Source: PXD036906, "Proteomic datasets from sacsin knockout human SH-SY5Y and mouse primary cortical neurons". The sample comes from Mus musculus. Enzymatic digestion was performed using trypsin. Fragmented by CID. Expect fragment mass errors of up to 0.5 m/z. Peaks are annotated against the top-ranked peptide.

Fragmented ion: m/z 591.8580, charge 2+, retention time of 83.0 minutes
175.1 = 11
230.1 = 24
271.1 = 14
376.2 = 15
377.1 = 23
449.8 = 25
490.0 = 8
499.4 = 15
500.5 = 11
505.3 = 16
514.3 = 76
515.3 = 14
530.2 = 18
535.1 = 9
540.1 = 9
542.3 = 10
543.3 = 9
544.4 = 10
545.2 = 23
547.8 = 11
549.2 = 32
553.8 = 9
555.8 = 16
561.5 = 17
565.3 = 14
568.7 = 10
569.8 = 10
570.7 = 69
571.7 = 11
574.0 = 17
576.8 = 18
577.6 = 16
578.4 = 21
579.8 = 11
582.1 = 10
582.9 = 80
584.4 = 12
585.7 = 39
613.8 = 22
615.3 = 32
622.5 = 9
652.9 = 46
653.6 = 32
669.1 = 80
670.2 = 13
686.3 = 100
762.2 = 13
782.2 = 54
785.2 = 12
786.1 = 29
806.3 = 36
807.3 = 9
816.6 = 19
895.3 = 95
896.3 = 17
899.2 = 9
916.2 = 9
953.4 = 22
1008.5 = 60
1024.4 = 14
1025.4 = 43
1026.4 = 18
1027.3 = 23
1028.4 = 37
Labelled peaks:
  175.1 y1+
  514.3 y4+
  806.3 y6+
  377.1 b1+
  540.1 b2+
  669.1 b3+
  782.2 b4+
  895.3 b5+
  1008.5 b6+
  582.9 prec-H2O++
  515.3 y4+ isotope
  670.2 b3+ isotope
  807.3 y6+ isotope
  896.3 b5+ isotope
Best candidate: [TMT6plex]-FYELILR [good, 90%]
Precursor error: +0.3 ppm; Backbone bonds with an ion: 6 of 6; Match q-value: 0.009; Protein: Family with sequence similarity 124, member A (Fam124a, D3Z5V4); Residues: 187-193; Organism: Mus musculus; Measured neutral mass: 1181.701 Da; Stretches of unproven order: none